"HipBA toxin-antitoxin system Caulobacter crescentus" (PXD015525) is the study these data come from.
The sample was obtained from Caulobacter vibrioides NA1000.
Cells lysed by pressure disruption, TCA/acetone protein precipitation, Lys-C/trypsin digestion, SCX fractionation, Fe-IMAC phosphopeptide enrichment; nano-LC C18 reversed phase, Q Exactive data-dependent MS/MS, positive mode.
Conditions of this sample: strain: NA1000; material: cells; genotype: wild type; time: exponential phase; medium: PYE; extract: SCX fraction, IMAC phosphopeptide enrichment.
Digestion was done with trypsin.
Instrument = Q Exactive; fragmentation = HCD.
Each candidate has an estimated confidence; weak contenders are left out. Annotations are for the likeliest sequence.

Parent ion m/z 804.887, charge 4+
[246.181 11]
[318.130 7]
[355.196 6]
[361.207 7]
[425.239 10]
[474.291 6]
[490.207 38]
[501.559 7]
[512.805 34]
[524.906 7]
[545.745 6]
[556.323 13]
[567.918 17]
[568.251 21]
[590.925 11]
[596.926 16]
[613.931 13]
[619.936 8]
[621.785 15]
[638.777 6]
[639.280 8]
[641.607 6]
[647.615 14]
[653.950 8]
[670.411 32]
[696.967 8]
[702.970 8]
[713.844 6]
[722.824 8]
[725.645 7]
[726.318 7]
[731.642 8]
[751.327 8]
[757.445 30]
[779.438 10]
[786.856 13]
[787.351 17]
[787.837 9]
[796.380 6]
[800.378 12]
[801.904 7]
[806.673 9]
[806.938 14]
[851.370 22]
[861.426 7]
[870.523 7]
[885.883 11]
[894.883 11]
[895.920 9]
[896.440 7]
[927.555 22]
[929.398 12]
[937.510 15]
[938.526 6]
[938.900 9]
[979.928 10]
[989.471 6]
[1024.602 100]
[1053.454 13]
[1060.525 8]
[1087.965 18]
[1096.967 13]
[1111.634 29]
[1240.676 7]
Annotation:
246.181 y2 +VK
361.207 y3 +D
474.291 y4 +L
670.411 y6 +PV
757.445 y7 +S
870.523 y8 +L
927.555 y9 +G
1024.602 y10 +P
512.805 y10 2+
1111.634 y11 +S
556.323 y11 2+
1240.676 y12 +E
490.207 b4
545.745 b10 2+
638.777 b12 2+ +EG
722.824 b14 2+ +PA
751.327 b15 2+ +G
786.856 b16 2+ +A
524.906 b16 3+
851.370 b17 2+ +E
567.918 b17 3+
894.883 b18 2+ +S
596.926 b18 3+
1053.454 b21 2+ +STE
1096.967 b22 2+ +S
731.642 b22 3+
885.883 b18-H2O 2+
929.398 b19-H2O 2+
979.928 b20-H2O 2+
1087.965 b22-H2O 2+
800.378 prec-H2O 4+
318.130 int STE
355.196 int SPGL
425.239 int PVLD
568.251 b17 3+ isotope
639.280 b12 2+ isotope
787.351 b16 2+ isotope
Match: MRSDPAHSAHEGPAGAESSTESPGLSPVLDVK
Chance of being right: 99%
Not ruled out: none
Chemical formula: C134H214N40O50S
Monoisotopic mass: 3215.5153 Da
Explained intensity: 72%
Bond coverage: 18 of 31
Neutral mass: 3215.519 Da
Order taken from the database: M1-D4, P5-H10, E11-G12, P13-A14, S19-T20, P27-V28, V31-K32